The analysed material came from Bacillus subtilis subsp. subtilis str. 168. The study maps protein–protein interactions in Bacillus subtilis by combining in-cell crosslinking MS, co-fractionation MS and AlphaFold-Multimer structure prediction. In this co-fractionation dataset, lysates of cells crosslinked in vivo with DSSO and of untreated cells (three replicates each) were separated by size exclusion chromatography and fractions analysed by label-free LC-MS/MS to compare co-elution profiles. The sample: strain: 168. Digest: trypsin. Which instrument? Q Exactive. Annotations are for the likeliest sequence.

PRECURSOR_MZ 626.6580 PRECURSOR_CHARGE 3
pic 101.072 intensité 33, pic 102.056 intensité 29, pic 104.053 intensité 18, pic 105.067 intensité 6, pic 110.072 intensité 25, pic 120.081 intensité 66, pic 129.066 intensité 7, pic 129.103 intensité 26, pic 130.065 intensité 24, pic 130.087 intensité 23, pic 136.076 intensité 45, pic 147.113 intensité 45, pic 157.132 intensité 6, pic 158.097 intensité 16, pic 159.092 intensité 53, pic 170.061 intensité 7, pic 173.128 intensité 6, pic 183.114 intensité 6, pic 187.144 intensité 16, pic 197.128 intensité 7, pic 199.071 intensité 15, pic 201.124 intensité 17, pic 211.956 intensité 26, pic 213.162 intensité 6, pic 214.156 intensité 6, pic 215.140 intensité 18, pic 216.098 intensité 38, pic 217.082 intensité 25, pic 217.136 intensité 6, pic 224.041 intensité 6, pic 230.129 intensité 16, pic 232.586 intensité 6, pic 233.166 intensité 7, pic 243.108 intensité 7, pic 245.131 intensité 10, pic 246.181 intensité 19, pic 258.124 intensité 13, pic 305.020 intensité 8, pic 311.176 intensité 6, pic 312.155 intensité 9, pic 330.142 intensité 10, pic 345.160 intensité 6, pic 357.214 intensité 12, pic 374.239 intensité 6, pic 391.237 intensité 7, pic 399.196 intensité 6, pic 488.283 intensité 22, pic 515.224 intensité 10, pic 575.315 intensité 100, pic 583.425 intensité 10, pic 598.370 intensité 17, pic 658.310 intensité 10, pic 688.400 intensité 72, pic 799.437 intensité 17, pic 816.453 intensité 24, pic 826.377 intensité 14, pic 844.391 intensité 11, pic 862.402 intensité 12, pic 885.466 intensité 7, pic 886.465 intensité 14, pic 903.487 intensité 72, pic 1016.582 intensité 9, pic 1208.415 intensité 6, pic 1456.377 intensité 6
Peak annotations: 147.11 y1, 246.18 y2, 374.24 y3, 488.28 y4, 575.32 y5, 688.40 y6, 816.45 y7, 903.49 y8, 1016.58 y9, 258.12 b2, 345.16 b3, 862.40 b8, 129.10 y1-H2O, 130.09 y1-NH3, 357.21 y3-NH3, 799.44 y7-NH3, 885.47 y8-H2O, 886.47 y8-NH3, 515.22 b5-H2O, 844.39 b8-H2O, 230.13 a2, 173.13 LS-CO internal, 183.11 LS-H2O internal, 187.14 TL-CO internal, 197.13 TL-H2O internal, 199.07 SE-H2O internal, 201.12 LS internal, 215.14 TL internal, 216.10 SQ internal, 217.08 SE internal, 243.11 NQ internal, 330.14 SNQ internal, 101.07 imm(Q), 102.06 imm(E), 159.09 imm(W)
Matches: {"WASSTLSEISQLSNQVK": "99%"}
PTMs: none
Precursor error: -0.5 ppm
Share of listed intensity explained: 67%
Bond coverage: 11 of 16
Precursor neutral mass: 1876.952 Da
Stretches of unproven order: W1-A2, S4-E8